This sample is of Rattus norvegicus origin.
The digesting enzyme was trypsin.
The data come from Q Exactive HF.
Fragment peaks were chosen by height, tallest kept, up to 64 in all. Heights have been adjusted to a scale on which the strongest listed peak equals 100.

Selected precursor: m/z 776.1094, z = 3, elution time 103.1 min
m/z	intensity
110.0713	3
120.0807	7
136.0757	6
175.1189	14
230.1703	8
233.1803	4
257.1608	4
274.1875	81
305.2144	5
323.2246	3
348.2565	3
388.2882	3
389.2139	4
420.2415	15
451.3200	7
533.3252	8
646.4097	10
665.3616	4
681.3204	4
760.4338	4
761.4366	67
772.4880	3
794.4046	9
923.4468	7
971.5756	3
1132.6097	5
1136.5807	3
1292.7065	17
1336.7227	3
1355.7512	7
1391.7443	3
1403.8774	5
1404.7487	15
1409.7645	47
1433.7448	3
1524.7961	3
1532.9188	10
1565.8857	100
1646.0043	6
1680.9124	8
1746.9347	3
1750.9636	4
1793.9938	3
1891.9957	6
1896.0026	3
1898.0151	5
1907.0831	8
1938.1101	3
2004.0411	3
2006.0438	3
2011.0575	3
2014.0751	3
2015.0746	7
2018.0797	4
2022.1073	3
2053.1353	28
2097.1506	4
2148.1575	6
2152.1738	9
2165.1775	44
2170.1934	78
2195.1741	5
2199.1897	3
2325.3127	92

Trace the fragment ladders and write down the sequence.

Converting the precursor at m/z 776.1094 (3+) to neutral mass gives 2325.306 Da.

y ions, from the C-terminus, starting at water plus a proton (19.018):
y1 175.1189: +156.1011 = R
y2 274.1875: +99.0686 = V
y3 389.2139: +115.0264 = D
y5 681.3204: +292.1065 = maybe E + Y; order not shown
y6 794.4046: +113.0842 = L/I
y7 923.4468: +129.0422 = E
y8 1355.7512: +432.3044 = K(+304.21)
y10 1565.8857: +210.1345 = maybe L/I + P; order not shown
y11 1680.9124: +115.0267 = D
y12 1793.9938: +113.0814 = L/I
y13 1907.0831: +113.0893 = L/I
How far from the last y ion to MH+? 419.23 = D with the terminal +304.21

The b ladder begins at 1.007 (a proton) and is read from the N-terminus:
b1 420.2415: +419.2342 = D with the terminal +304.21
b2 533.3252: +113.0837 = L/I
b3 646.4097: +113.0845 = L/I
b4 761.4366: +115.0269 = D
b6 971.5756: +210.1390 = maybe L/I + P; order not shown
b7 1403.8774: +432.3018 = K(+304.21)
b8 1532.9188: +129.0414 = E
b9 1646.0043: +113.0855 = L/I
b11 1938.1101: +292.1058 = maybe E + Y; order not shown
b12 2053.1353: +115.0252 = D
Gap from the last b ion to MH+ - H2O: 255.17 = maybe R + V; order not shown

These singly charged ions give only part of the sequence: (tmtpro)-DLLD(210.1390 Da)K(tmtpro)EL(292.1058 Da)DVR. Read L as L or I.

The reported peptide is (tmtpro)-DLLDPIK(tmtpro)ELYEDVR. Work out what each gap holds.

210.1390 Da is PI, whose residues add up to 210.137.
292.1058 Da is YE, whose residues add up to 292.106.
Calculated mass 2325.308 Da; observed 2325.306 Da.

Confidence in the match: firm, 99%
Fragment assignments: Y immonium = 136.08 | y1 = 175.12 | y2-NH3 = 257.16 | y2 = 274.19 | whole tag = 305.21 | y3 = 389.21 | b1 = 420.24 | b2 = 533.33 | b3 = 646.41 | y5 = 681.32 | b4 = 761.44 | internal PIK(tmtpro)E = 772.49 | y6 = 794.40 | y7 = 923.45 | b6 = 971.58 | y8 = 1355.75 | b7 = 1403.88 | b8 = 1532.92 | y10 = 1565.89 | b9 = 1646.00 | y11 = 1680.91 | y12 = 1793.99 | y13 = 1907.08 | b11 = 1938.11 | b12 = 2053.14